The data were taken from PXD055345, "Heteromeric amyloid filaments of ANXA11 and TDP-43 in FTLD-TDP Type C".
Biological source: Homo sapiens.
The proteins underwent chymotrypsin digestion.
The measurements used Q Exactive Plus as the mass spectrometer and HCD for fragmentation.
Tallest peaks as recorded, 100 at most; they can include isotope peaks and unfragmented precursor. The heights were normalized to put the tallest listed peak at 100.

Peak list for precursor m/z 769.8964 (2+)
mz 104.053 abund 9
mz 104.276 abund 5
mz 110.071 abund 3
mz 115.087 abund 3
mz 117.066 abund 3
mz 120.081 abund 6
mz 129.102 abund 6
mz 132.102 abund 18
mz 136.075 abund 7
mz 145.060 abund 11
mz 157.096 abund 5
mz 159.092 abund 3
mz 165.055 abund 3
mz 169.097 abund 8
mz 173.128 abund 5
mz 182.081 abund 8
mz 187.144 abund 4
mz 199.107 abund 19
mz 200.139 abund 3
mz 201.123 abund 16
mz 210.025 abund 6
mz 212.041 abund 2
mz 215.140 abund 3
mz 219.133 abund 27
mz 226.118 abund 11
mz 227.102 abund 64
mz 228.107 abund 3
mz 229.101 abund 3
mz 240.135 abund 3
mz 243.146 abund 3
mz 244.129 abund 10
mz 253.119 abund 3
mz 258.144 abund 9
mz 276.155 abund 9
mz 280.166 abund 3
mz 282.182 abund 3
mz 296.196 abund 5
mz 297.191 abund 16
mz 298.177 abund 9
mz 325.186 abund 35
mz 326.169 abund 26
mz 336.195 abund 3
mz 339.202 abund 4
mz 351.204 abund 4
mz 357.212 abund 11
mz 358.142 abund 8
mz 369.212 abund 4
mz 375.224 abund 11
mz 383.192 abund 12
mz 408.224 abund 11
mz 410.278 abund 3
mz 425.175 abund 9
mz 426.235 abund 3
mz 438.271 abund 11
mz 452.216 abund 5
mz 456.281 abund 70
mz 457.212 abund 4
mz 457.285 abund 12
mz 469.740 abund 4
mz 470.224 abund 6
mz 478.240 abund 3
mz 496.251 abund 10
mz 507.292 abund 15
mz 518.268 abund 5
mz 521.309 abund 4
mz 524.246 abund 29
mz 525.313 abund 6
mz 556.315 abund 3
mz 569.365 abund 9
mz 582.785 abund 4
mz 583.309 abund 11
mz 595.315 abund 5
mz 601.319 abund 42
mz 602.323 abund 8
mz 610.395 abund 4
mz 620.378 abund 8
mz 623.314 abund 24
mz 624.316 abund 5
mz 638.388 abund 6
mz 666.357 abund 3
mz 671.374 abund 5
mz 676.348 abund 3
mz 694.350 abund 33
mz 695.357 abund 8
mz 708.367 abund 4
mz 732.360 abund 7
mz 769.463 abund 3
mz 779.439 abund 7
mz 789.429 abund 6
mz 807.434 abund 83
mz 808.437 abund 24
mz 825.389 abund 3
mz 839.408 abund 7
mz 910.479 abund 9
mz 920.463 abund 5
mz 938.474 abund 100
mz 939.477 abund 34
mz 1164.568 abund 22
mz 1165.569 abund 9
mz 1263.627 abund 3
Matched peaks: 104.053 (imm(M)), 110.071 (imm(H)), 117.066 (int. GS-CO), 129.102 (int. VG-CO), 132.102 (y1), 145.060 (int. GS), 157.096 (int. VG), 199.107 (int. PE-CO), 201.123 (y2-H2O), 219.133 (y2), 226.118 (int. VGS-H2O), 227.102 (int. PE), 228.107 (int. PE iso1), 229.101 (int. MP), 244.129 (int. VGS), 258.144 (y3-H2O), 276.155 (y3), 326.169 (int. PEV), 357.212 (y4-H2O), 358.142 (int. MPE), 375.224 (y4), 383.192 (int. PEVG), 425.175 (b4), 457.212 (int. MPEV), 469.740 (b9²⁺), 470.224 (int. PEVGS), 496.251 (a5), 518.268 (b10²⁺), 524.246 (b5), 582.785 (b11²⁺), 583.309 (y6-H2O), 595.315 (a6), 601.319 (y6), 602.323 (y6 iso1), 623.314 (b6), 624.316 (b6 iso1), 666.357 (a7), 694.350 (b7), 695.357 (b7 iso1), 732.360 (y7), 779.439 (a8), 789.429 (b8-H2O), 807.434 (b8), 808.437 (b8 iso1), 910.479 (a9), 920.463 (b9-H2O), 938.474 (b9), 939.477 (b9 iso1), 1164.568 (b11), 1165.569 (b11 iso1), 1263.627 (b12)
Top candidate: TGEHVVALMPEVGSL
Reliability: very high, 99%
Close rivals: none in contention
Elemental formula: C67H111N17O22S; Theoretical neutral mass: 1537.7810 Da; Intensity explained: 69%; Backbone bonds with an ion: 11 of 14; Protein match: Ganglioside-induced differentiation-associated protein 1-like 1 (GDAP1L1, Q96MZ0); Residues: 123-137; Protein's organism: Homo sapiens; Measured neutral mass: 1537.778 Da